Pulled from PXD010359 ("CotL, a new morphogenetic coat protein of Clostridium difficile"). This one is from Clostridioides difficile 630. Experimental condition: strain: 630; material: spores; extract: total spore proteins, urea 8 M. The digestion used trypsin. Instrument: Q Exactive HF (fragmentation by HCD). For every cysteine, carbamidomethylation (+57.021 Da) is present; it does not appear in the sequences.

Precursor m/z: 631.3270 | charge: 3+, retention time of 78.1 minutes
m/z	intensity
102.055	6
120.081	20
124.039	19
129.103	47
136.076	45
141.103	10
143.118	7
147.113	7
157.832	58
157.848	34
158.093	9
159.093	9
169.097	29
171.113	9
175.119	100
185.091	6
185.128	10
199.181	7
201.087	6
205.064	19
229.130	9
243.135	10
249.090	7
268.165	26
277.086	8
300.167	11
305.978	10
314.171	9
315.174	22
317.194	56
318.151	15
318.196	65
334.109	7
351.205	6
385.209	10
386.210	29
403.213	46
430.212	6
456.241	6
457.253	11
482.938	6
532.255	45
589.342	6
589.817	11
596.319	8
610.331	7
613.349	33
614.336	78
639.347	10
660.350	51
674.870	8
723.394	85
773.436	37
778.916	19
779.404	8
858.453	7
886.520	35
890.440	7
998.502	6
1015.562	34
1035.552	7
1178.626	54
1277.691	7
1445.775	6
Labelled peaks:
175.12: y1 +R
403.21: y3 +PM
532.26: y4 +E
660.35: y5 +K
773.44: y6 +L
886.52: y7 +L
1015.56: y8 +E
1178.63: y9 +Y
589.82: y9^2+
1277.69: y10 +V
639.35: y10^2+
674.87: y11^2+ +A
1445.78: y12 +P
723.39: y12^2+
171.11: b2 +LG
318.15: b3 +M[Oxidation]
158.09: y1-NH3
778.92: y13-H2O^2+
779.40: y13-NH3^2+
143.12: a2
141.10: PA-CO internal
169.10: PA internal
205.06: GM[Oxidation] internal
243.14: EL internal
249.09: M[Oxidation]E-CO internal
268.17: PAV internal
277.09: M[Oxidation]E internal
334.11: GM[Oxidation]E internal
102.06: imm E
136.08: imm Y
Match: LGM[Oxidation]EPAVYELLKEPMR, near certain, 99%
Modified residues: oxidation on M3
Molecular formula: C84H138N20O25S2
Calculated mass: 1890.9583 Da
Precursor mass error: +0.4 ppm
Intensity explained: 55%
Bond coverage: 13 of 15
Order not shown by the fragments: L1-G2, P14-M15